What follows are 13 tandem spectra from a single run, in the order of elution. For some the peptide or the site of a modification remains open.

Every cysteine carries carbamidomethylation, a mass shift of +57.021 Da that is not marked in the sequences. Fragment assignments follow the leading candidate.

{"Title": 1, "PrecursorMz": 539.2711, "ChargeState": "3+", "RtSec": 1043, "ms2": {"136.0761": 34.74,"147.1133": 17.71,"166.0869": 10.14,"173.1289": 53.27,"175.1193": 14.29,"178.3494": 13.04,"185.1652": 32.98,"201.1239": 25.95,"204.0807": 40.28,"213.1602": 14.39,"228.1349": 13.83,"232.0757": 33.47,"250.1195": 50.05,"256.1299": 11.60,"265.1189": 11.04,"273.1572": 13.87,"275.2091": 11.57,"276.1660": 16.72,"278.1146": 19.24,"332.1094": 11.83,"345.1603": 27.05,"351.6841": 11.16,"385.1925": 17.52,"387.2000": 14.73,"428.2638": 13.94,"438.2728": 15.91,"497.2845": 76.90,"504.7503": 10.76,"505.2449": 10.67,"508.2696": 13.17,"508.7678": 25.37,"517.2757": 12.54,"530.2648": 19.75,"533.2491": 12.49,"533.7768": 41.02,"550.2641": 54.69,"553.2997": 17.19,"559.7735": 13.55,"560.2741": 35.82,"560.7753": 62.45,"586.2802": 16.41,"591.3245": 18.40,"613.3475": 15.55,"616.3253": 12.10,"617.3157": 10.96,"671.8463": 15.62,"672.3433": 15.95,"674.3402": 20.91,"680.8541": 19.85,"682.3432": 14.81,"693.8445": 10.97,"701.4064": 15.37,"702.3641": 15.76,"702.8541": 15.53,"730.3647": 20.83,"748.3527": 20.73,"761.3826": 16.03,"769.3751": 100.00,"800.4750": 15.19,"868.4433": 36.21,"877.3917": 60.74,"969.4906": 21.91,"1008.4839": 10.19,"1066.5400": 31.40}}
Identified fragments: imm. Y = 136.0761; y1 = 147.1133; b2-17 = 256.1299; b2 = 273.1572; y2 = 275.2091; SED internal = 332.1094; y6(2+) = 385.1925; b3 = 387.2000; y3 = 438.2728; y9(2+) = 533.7768; b4 = 550.2641; y4 = 553.2997; y5 = 682.3432; y6 = 769.3751; y7 = 868.4433; y8 = 969.4906; y9 = 1066.5400
Ranking: {"[Carbamyl]-TKNYPTVSEDYKK": 0.85}
Intensity explained: 31%
Stretches of unproven order: T1-K2

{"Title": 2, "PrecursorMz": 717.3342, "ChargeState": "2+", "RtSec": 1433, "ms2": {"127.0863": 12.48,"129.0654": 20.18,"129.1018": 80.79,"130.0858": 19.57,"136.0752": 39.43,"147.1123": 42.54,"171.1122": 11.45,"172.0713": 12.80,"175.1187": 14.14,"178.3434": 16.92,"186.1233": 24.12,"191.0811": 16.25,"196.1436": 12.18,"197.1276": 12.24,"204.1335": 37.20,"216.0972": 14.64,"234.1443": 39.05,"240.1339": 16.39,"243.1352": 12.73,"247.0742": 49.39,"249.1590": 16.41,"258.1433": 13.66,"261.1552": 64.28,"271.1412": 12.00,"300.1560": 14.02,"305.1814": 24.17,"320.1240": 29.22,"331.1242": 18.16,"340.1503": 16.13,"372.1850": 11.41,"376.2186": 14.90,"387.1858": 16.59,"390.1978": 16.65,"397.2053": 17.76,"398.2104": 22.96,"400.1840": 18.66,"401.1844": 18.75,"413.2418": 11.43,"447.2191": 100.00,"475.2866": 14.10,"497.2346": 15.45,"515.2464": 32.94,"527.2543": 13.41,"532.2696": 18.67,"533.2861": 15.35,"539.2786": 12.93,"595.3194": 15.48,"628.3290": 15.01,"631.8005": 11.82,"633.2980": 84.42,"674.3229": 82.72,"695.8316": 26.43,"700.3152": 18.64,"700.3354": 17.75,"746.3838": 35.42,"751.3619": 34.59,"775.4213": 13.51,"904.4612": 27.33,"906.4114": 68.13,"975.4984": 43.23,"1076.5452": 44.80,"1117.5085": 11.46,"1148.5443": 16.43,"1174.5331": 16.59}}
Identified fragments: none made
Ranking: unknown

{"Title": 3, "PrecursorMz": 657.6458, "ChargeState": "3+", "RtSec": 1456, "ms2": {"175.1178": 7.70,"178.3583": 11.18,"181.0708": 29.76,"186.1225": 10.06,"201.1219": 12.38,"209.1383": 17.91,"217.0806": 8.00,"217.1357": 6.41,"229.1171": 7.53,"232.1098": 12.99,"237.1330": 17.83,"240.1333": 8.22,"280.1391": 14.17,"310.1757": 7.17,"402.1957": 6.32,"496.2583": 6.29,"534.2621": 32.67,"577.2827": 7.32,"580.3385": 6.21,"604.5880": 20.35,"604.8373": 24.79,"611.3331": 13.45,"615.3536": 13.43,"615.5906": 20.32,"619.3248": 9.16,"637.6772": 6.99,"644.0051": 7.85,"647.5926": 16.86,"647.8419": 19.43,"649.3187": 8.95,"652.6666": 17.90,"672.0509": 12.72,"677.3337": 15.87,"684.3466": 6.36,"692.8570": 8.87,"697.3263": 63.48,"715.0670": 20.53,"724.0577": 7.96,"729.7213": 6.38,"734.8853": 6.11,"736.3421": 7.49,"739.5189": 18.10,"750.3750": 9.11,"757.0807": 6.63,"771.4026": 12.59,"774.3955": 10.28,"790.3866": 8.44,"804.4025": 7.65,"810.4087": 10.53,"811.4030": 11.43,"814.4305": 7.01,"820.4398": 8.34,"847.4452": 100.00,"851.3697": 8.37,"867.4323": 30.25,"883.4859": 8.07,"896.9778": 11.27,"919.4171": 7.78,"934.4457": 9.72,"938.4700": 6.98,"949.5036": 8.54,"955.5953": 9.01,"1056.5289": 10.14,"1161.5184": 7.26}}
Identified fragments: y1 = 175.1178; y5 = 534.2621; y6 = 697.3263; y7 = 810.4087; y8 = 867.4323; b9 = 919.4171; y9 = 938.4700; b12 = 1161.5184
Ranking: {"FGKN[Deamidated]GVDAENAGIYGSQSR": 0.80}

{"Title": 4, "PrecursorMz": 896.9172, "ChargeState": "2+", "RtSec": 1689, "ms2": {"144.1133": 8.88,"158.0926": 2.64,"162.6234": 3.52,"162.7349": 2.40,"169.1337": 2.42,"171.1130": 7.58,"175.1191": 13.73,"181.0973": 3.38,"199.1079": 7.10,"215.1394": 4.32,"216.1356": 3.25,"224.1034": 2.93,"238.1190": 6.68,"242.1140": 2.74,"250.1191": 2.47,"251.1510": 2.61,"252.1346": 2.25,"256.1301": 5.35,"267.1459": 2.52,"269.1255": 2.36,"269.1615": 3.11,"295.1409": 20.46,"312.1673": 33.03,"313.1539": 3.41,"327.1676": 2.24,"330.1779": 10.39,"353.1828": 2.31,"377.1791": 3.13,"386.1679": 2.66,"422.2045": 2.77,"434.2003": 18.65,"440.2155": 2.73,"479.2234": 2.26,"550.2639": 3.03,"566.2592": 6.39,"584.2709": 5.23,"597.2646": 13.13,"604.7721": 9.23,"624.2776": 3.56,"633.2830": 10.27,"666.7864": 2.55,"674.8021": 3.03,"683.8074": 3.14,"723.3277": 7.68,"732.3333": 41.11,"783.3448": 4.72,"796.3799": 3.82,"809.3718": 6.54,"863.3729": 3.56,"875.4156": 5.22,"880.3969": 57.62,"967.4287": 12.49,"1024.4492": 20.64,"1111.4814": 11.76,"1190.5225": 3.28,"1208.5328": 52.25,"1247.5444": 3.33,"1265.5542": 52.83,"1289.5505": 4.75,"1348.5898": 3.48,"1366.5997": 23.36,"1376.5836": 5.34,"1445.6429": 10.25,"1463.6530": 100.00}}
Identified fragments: y1-17 = 158.0926; PT-28 internal = 171.1130; y1 = 175.1191; PT-18 internal = 181.0973; PT internal = 199.1079; GPS-18 internal = 224.1034; PTG-18 internal = 238.1190; GPS internal = 242.1140; PTG internal = 256.1301; K[Carbamyl]P internal = 269.1615; b3-18 = 312.1673; b3-17 = 313.1539; b3 = 330.1779; PTGP internal = 353.1828; y3 = 377.1791; y4 = 434.2003; PTGPS internal = 440.2155; y5 = 597.2646; y11(2+) = 604.7721; y12-18(2+) = 624.2776; y12(2+) = 633.2830; y13-18(2+) = 674.8021; y13(2+) = 683.8074; y14-18(2+) = 723.3277; y14(2+) = 732.3333; y6 = 783.3448; y7-17 = 863.3729; y7 = 880.3969; y8 = 967.4287; y9 = 1024.4492; y10 = 1111.4814; y11-18 = 1190.5225; y11 = 1208.5328; y12-18 = 1247.5444; y12 = 1265.5542; y13-18 = 1348.5898; y13 = 1366.5997; y14-18 = 1445.6429; y14 = 1463.6530
Ranking: {"ASK[Carbamyl]PTGPSGSPWYGSDR": 0.65, "[Carbamyl]-ASKPTGPSGSPWYGSDR": 0.25}

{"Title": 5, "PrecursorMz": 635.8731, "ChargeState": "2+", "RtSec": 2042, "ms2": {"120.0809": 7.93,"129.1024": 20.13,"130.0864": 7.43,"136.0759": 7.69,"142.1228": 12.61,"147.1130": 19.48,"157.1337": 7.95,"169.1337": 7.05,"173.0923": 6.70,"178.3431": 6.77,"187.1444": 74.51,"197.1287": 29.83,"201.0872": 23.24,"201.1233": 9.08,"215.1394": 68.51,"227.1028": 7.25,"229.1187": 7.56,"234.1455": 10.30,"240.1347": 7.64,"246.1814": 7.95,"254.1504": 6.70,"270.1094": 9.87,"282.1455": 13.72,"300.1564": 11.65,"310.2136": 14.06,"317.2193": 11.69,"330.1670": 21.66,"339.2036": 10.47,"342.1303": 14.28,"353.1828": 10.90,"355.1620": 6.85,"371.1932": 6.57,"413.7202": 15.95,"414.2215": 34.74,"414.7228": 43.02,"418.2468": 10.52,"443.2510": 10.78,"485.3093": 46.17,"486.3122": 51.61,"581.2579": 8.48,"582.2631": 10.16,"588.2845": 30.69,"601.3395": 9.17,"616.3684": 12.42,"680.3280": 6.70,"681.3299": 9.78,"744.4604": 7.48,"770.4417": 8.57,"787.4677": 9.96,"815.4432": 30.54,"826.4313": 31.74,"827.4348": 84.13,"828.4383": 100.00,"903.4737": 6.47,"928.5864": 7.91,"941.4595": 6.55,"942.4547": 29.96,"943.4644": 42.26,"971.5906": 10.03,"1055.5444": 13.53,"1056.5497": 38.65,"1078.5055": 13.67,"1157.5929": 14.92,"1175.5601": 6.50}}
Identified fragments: y1-18 = 129.1024; y1-17 = 130.0864; y1 = 147.1130; a2 = 173.0923; b2 = 201.0872; y2 = 246.1814; b3-18 = 282.1455; b3 = 300.1564; y3 = 317.2193; b4-18 = 353.1828; b4 = 371.1932; y6 = 616.3684; y7-17 = 770.4417; y7 = 787.4677; y9 = 971.5906
Ranking: {"EAVAIK[Carbamyl]EAVAVK": 0.40}

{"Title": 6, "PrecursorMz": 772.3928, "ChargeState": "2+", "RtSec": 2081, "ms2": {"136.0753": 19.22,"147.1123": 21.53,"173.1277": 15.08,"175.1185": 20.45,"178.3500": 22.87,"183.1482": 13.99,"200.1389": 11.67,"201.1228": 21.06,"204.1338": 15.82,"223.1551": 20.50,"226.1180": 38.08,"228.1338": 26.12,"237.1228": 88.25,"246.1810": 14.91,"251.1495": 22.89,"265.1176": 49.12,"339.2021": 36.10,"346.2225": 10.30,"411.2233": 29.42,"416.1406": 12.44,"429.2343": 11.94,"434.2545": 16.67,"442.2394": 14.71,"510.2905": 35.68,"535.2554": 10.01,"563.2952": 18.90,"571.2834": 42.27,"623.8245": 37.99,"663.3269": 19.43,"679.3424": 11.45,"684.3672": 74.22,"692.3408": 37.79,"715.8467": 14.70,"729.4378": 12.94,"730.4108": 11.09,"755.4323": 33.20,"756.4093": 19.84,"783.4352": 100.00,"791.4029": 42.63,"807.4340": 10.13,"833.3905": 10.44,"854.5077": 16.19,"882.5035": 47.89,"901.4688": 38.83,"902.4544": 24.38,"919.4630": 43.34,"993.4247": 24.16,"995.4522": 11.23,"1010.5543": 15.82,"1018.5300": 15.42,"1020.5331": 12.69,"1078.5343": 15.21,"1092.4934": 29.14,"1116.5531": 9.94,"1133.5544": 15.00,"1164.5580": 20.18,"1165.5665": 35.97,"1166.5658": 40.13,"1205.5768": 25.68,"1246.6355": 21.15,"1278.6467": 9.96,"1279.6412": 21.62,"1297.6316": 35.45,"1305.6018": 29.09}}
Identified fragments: y1 = 147.1123; a2 = 183.1482; y2 = 204.1338; b3 = 339.2021; y13(2+) = 715.8467; y8 = 833.3905; y9 = 993.4247; y10 = 1092.4934; y11 = 1205.5768
Ranking: {"LPQIVCANCNGLGK": 0.90}
Intensity explained: 12%
Stretches of unproven order: P2-Q3, A7-L12

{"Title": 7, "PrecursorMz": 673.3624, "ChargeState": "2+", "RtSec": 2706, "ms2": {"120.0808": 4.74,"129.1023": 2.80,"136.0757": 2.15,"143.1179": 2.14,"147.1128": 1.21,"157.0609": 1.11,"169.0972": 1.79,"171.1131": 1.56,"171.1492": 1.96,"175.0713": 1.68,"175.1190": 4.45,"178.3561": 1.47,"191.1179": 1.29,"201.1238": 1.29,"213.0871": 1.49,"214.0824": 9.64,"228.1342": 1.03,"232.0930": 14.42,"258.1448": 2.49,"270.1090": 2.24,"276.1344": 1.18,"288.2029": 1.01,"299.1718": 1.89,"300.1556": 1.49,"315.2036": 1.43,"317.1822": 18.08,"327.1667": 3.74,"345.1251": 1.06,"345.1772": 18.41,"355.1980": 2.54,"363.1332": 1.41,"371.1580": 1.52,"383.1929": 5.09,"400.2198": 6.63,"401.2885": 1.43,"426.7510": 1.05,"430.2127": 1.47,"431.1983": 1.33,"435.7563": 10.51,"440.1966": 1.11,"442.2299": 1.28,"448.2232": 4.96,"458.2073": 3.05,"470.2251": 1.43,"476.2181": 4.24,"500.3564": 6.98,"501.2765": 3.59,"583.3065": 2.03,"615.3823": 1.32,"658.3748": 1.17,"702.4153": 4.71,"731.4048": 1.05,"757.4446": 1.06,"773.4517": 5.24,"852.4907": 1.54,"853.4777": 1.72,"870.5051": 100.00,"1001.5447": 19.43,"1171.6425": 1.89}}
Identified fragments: GL-28 internal = 143.1179; b2-18 = 157.0609; PA internal = 169.0972; GL internal = 171.1131; b2 = 175.0713; y1 = 175.1190; b3-18 = 214.0824; b3 = 232.0930; SGL internal = 258.1448; y2 = 288.2029; a4 = 317.1822; b4-18 = 327.1667; b4 = 345.1772; PASD internal = 371.1580; y3 = 401.2885; y8-18(2+) = 426.7510; y8(2+) = 435.7563; a5 = 448.2232; b5-18 = 458.2073; PASDV internal = 470.2251; b5 = 476.2181; y4 = 500.3564; y9(2+) = 501.2765; PASDVL internal = 583.3065; y5 = 615.3823; y6 = 702.4153; y7 = 773.4517; y8-18 = 852.4907; y8-17 = 853.4777; y8 = 870.5051; y9 = 1001.5447; y11 = 1171.6425
Ranking: {"SSGLMPASDVLIR": 0.99}
Intensity explained: 83%
Stretches of unproven order: none

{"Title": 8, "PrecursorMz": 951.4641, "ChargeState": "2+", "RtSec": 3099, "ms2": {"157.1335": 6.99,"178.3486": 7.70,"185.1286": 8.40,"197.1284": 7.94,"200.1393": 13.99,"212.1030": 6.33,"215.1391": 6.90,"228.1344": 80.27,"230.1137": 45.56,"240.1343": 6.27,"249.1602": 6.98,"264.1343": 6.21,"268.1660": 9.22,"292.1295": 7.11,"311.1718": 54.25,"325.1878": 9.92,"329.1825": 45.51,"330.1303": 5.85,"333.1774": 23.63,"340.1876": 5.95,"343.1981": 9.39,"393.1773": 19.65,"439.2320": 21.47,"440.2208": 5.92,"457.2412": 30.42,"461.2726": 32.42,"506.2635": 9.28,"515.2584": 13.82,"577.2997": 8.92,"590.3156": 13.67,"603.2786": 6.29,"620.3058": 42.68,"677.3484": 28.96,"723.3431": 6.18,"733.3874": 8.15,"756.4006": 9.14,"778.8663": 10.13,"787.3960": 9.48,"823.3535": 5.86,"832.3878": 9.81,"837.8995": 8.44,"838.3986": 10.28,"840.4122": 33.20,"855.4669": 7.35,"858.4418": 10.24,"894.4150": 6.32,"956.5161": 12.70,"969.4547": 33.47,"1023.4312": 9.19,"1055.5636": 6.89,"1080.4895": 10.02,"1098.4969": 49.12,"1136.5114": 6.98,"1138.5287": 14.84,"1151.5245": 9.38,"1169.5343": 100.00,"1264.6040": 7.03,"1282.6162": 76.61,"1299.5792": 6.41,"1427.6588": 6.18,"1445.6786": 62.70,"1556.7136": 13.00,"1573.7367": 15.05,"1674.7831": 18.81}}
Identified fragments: LA-28 internal = 157.1335; LA internal = 185.1286; IT-18 internal = 197.1284; a2 = 200.1393; TQ-18 internal = 212.1030; IT internal = 215.1391; b2 = 228.1344; TQ internal = 230.1137; QY-28 internal = 264.1343; QY internal = 292.1295; b3-18 = 311.1718; ITQ-18 internal = 325.1878; b3 = 329.1825; AEE internal = 330.1303; y3 = 333.1774; ITQ internal = 343.1981; TQY internal = 393.1773; b4-18 = 439.2320; b4 = 457.2412; y4 = 461.2726; ITQY internal = 506.2635; y5 = 590.3156; b5-17 = 603.2786; b5 = 620.3058; y6 = 677.3484; y12(2+) = 723.3431; b6 = 733.3874; y13-17(2+) = 778.8663; b7-17 = 787.3960; y14(2+) = 837.8995; y14(2+) 13C = 838.3986; y7 = 840.4122; y8 = 969.4547; y9-18 = 1080.4895; y9 = 1098.4969; y10-18 = 1151.5245; y10 = 1169.5343; y11-18 = 1264.6040; y11 = 1282.6162; y12-18 = 1427.6588; y12 = 1445.6786; y13-17 = 1556.7136; y13 = 1573.7367; y14 = 1674.7831
Ranking: {"[Carbamyl]-AITQYLAEEYSEKGEK": 0.85}
Intensity explained: 86%
Stretches of unproven order: A1-I2, G14-K16

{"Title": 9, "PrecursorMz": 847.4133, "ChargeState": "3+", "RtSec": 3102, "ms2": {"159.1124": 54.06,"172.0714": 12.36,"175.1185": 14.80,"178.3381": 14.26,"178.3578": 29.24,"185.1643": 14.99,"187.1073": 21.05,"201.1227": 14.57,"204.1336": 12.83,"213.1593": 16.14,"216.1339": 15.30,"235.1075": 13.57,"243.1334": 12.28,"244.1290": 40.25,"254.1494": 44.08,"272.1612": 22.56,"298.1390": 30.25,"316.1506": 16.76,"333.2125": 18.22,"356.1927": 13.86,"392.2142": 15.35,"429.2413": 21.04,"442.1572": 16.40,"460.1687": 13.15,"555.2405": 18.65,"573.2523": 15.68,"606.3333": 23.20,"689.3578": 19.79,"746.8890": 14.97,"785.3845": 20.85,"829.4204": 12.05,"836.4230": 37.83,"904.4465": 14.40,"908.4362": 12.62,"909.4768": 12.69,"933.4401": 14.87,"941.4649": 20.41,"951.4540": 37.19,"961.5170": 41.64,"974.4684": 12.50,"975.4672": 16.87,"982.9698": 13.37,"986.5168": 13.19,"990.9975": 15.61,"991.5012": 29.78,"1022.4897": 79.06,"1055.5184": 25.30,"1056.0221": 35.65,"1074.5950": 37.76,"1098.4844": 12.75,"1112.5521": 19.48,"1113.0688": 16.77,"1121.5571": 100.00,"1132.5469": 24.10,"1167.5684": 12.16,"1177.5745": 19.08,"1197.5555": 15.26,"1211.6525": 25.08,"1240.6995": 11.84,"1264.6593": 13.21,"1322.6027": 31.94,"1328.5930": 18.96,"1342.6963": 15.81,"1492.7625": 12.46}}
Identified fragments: a2 = 159.1124; b2 = 187.1073; a3 = 216.1339; b3 = 244.1290; LAS-18 internal = 254.1494; LAS internal = 272.1612; ESV-18 internal = 298.1390; ESV internal = 316.1506; y3 = 333.2125; y11(2+) = 606.3333; y9 = 961.5170; y17(2+) = 975.4672; b18(2+) = 982.9698; y10 = 1074.5950; b10 = 1098.4844; b11 = 1197.5555; y11 = 1211.6525; b12 = 1328.5930; y12 = 1342.6963
Ranking: {"SVGMSKEDYTVMHLDLASLESVK selected as M+1": 0.85}
Intensity explained: 34%
Stretches of unproven order: S1-V2, M4-K6, E7-T10, D15-S18, L19-E20, S21-K23

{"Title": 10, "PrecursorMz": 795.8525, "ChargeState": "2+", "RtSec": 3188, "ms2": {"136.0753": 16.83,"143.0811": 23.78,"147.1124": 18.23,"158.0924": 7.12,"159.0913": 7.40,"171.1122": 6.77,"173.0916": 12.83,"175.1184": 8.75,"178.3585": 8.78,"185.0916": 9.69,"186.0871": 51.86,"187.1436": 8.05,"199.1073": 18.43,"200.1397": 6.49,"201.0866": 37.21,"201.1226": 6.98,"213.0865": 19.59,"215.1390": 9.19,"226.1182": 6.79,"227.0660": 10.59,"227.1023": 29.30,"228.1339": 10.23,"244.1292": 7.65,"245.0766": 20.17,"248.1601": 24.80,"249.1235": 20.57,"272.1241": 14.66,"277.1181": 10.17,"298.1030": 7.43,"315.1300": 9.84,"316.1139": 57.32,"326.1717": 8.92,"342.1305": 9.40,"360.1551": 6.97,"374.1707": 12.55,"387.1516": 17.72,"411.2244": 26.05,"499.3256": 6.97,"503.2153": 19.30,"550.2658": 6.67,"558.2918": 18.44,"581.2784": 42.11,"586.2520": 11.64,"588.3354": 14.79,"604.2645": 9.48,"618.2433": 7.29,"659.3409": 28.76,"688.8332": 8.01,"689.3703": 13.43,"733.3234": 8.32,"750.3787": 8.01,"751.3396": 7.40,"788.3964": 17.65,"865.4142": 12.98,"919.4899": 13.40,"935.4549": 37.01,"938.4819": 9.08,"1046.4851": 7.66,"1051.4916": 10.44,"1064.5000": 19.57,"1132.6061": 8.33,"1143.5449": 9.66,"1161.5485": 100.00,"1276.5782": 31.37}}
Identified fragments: imm. Y = 136.0753; y1 = 147.1124; a2 = 158.0924; AE-28 internal = 173.0916; DP-28 internal = 185.0916; b2 = 186.0871; PE-28 internal = 199.1073; AE internal = 201.0866; DP internal = 213.0865; ED-18 internal = 227.0660; PE internal = 227.1023; ED internal = 245.0766; y2 = 248.1601; TF internal = 249.1235; EF internal = 277.1181; AED-18 internal = 298.1030; b3 = 315.1300; AED internal = 316.1139; EDP internal = 342.1305; PEF internal = 374.1707; y3 = 411.2244; PEFE internal = 503.2153; y4 = 558.2918; y9(2+) = 581.2784; PEFET internal = 604.2645; y5 = 659.3409; y6 = 788.3964; y7 = 935.4549; y8-18 = 1046.4851; y8 = 1064.5000; y9-18 = 1143.5449; y9 = 1161.5485; y10 = 1276.5782
Ranking: {"[Carbamyl]-AAEDPEFETFYTK": 0.80}

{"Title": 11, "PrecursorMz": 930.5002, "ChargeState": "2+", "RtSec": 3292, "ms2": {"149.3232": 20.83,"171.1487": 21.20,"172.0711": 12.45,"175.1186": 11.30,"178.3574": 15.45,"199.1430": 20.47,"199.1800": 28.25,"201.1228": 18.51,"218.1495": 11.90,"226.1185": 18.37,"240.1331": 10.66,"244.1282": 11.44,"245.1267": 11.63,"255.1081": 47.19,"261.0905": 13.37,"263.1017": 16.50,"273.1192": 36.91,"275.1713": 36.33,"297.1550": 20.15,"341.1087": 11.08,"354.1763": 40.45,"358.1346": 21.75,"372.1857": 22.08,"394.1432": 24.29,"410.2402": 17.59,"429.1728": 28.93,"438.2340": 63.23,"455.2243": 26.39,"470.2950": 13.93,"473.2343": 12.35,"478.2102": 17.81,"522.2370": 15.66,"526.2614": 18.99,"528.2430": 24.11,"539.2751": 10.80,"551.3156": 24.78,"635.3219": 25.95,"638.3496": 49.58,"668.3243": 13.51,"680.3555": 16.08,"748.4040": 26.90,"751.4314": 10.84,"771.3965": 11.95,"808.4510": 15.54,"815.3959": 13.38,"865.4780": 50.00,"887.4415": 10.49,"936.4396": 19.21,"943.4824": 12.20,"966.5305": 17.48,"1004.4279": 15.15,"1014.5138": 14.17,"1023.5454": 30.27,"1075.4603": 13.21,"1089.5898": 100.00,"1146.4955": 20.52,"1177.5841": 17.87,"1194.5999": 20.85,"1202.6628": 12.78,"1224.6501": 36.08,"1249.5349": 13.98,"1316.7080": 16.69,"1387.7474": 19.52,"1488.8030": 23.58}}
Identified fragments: b2 = 172.0711; a3 = 245.1267; b3-18 = 255.1081; b3 = 273.1192; PQA internal = 297.1550; b4-18 = 354.1763; b4 = 372.1857; IPQA internal = 410.2402; b5-18 = 455.2243; b5 = 473.2343; b6-18 = 526.2614; y4 = 551.3156; PQAIEE internal = 668.3243; y5 = 680.3555; b8 = 771.3965; y9 = 1089.5898; y10 = 1202.6628; y11 = 1316.7080; y12 = 1387.7474; y13 = 1488.8030
Ranking: {"[Carbamyl]-AGTVTANIPQAIEEFKK": 0.85}
Intensity explained: 35%
Stretches of unproven order: A1-G2, P9-I12, E14-K17

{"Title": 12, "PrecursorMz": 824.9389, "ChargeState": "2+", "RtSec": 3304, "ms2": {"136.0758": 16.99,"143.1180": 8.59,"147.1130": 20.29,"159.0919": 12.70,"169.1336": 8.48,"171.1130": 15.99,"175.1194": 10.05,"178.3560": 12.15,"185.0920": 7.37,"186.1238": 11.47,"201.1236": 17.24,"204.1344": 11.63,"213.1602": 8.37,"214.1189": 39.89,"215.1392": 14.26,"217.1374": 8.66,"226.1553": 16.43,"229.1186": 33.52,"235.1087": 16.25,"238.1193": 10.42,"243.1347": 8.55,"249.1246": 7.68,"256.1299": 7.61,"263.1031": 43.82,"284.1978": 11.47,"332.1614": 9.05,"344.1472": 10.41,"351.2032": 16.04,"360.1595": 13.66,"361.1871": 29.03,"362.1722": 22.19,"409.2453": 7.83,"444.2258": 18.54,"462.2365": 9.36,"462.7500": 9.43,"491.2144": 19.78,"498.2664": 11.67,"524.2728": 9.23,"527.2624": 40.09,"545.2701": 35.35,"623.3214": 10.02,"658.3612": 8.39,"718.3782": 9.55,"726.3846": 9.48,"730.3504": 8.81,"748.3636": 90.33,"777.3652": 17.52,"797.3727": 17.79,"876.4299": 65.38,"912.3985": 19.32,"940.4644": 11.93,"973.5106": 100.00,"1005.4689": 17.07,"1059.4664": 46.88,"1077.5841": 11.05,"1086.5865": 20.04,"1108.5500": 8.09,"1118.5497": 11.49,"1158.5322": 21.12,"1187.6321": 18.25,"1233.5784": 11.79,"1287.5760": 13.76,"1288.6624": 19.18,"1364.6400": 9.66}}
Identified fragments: y1 = 147.1130; a2 = 186.1238; y2 = 204.1344; b2 = 214.1189; y3 = 351.2032; b3 = 361.1871; b4-18 = 444.2258; b4 = 462.2365; b5-18 = 545.2701; b6-18 = 658.3612; y14(2+) = 718.3782; y8-18 = 730.3504; y8 = 748.3636; y10 = 973.5106; y11 = 1086.5865; y12 = 1187.6321
Ranking: {"[Carbamyl]-GIFTTLPKPGGGEFGK": 0.85}
Intensity explained: 37%
Stretches of unproven order: G1-I2, P7-K8, P9-E13

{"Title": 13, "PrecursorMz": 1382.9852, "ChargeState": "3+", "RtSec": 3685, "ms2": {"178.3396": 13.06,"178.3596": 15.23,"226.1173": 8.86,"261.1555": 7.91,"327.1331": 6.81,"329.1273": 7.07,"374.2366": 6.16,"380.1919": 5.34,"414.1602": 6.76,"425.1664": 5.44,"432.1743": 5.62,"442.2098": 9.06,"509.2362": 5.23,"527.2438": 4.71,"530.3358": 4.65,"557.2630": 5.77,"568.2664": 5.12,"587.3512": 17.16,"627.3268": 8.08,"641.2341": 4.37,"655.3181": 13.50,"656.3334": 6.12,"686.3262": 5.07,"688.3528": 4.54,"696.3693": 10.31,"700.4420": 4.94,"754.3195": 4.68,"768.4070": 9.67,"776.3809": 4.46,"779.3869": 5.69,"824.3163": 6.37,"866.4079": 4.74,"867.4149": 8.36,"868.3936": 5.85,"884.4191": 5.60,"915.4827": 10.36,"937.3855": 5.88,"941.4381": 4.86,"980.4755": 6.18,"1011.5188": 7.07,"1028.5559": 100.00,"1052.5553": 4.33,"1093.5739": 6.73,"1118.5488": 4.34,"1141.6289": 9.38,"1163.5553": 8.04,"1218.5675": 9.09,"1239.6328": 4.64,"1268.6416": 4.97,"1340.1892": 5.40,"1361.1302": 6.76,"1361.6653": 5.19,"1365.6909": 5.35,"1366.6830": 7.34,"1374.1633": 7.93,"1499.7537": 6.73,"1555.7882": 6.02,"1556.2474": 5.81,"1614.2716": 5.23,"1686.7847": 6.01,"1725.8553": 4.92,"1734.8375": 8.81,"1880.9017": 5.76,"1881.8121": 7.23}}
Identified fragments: y2 = 261.1555; b4-18 = 327.1331; PCA internal = 329.1273; y3 = 374.2366; IHE internal = 380.1919; b5-18 = 414.1602; b5 = 432.1743; IPCA internal = 442.2098; b6-18 = 527.2438; y5 = 530.3358; y6 = 587.3512; y7 = 700.4420; y10-17 = 1011.5188; y10 = 1028.5559; y19-17(2+) = 1052.5553; y11 = 1141.6289; y22(2+) = 1239.6328; y24(2+) = 1340.1892; y32-18(2+) = 1734.8375
Ranking: {"DATGSLNDFNGGDAMNSDELLIHECDVLIPCALGGVLNK selected as M+2": 0.70, "DATGSLNDFN[Deamidated]GGDAMNSDELLIHECDVLIPCALGGVLNK selected as M+1": 0.10, "DATGSLNDFNGGDAMN[Deamidated]SDELLIHECDVLIPCALGGVLNK selected as M+1": 0.05}

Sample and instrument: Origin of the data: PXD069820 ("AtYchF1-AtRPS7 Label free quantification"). This one is from Arabidopsis thaliana. Total protein from 11-day-old whole seedlings, chloroform-methanol precipitation, urea lysis, DTT/iodoacetamide, overnight tryptic digestion, C18 desalting; label-free LC-MS/MS on an Orbitrap Fusion Lumos. Experimental condition: material: whole seedlings; time: 11 days old. Protease: trypsin. For these measurements the instrument was Orbitrap Fusion Lumos and fragmentation was done by HCD.